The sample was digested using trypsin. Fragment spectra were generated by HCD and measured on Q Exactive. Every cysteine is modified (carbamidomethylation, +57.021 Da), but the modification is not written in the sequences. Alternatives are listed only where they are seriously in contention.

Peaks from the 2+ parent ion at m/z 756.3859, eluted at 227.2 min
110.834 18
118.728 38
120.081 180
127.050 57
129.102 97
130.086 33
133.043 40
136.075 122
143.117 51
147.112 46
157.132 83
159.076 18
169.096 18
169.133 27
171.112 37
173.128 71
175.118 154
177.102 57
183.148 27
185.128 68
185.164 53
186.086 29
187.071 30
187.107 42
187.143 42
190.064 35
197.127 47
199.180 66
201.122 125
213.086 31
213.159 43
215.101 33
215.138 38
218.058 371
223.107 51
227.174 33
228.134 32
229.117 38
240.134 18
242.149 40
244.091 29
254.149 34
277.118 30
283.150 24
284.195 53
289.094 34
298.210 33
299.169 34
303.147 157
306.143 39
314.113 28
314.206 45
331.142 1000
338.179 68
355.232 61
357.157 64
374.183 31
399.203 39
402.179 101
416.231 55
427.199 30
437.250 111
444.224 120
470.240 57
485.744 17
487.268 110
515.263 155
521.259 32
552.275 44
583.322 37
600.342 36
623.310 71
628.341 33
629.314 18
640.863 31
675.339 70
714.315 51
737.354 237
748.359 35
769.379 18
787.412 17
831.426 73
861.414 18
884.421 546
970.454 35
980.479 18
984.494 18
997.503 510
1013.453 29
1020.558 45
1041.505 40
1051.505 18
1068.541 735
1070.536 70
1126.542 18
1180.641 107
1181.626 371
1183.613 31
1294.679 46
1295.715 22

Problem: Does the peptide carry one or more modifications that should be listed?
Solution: No reportable modification.

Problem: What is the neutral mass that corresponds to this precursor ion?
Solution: 1510.757 Da, which is the difference m/z − 1.00728 multiplied by 2.

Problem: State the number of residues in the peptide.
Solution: 13 residues in total.

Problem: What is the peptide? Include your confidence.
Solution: CGLLALFNADVYR, probability 99%

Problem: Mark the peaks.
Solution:
175.118  y1
338.179  y2
437.250  y3
552.275  y4
623.310  y5
737.354  y6
884.421  y7
997.503  y8
1068.541  y9
1181.626  y10
218.058  b2
331.142  b3
444.224  b4
515.263  b5
628.341  b6
980.479  y8-NH3
1051.505  y9-NH3
133.043  a1
190.064  a2
303.147  a3
416.231  a4
487.268  a5
143.117  internal GL-CO
157.132  internal LA-CO
159.076  internal AD-CO
171.112  internal GL
185.128  internal LA
186.086  internal NA
187.071  internal AD
187.107  internal DV-CO
199.180  internal LL-CO
215.101  internal DV
227.174  internal LL
284.195  internal GLL
298.210  internal LLA
355.232  internal GLLA
120.081  imm(F)
136.075  imm(Y)

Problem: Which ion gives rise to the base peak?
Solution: m/z 331.142 is labelled b3, which refers to the first 3 residues (CGL), charge 1+.

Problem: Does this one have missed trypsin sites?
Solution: No.

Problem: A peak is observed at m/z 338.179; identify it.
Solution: Ion y2 is the peak at m/z 338.179: the last 2 residues (YR), charge 1+.

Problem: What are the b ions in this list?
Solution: b2, b3, b4, b5 and b6.